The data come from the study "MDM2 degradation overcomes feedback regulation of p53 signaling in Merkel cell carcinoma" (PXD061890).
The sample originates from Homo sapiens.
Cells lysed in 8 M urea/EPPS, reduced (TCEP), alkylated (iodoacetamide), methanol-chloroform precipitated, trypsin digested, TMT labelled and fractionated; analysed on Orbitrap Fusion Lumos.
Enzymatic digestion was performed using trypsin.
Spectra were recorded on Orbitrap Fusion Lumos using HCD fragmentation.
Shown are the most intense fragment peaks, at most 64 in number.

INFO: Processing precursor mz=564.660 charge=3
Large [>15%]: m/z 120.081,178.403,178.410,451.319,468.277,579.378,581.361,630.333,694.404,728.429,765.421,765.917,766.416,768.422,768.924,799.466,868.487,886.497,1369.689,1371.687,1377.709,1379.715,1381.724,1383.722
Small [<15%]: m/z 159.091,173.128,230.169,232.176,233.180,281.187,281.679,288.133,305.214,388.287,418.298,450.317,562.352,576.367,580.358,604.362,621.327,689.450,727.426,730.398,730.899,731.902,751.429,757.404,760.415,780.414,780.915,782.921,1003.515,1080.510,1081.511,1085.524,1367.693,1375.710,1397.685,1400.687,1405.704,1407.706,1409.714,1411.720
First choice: unassigned